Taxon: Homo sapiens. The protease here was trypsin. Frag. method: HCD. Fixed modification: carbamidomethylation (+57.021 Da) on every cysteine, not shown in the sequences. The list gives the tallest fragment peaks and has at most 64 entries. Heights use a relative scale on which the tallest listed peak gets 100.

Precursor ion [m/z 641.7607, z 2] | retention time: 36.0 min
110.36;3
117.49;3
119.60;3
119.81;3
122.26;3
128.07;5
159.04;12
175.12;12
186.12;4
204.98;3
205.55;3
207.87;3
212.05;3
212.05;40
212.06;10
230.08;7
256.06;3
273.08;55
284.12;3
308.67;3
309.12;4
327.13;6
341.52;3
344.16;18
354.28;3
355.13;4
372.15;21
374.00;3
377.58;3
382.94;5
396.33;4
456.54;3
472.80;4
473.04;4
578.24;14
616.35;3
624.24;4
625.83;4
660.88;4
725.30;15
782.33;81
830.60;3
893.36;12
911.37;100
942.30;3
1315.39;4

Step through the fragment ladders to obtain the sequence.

The precursor sits at m/z 641.7607 with charge 2+, so the neutral mass is 1281.507 Da.

y-ion series, C-terminus onward, starting at 19.018 (water plus a proton):
y1 175.12: +156.10 = R
y? 578.24: +403.12 = a gap, not read here
y? 725.30: +147.06 = F
y? 782.33: +57.03 = G
y? 911.37: +129.04 = E
Gap from the last y ion to MH+: 371.14 = a gap, not read here

b ions in order from the N-terminus, measured from a proton (1.007):
b1 159.04: +158.03 = D with the terminal +43.01
b2 273.08: +114.04 = N
b3 372.15: +99.07 = V

So far the sequence reads (+43.01)-DNVEGF[403.12]R, with masses in place of the unread parts.

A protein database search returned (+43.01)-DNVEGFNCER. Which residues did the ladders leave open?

Gap 403.12 -> NC(+57.02)E (403.116)
Whole peptide: calculated 1281.504 Da, measured 1281.507.

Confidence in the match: very high, 99%
Labelled peaks:
175.12 y(1)
578.24 y(4)
725.30 y(5)
782.33 y(6)
911.37 y(7)
159.04 b(1)
273.08 b(2)
372.15 b(3)
893.36 y(7)-H2O
256.06 b(2)-NH3
355.13 b(3)-NH3
344.16 a(3)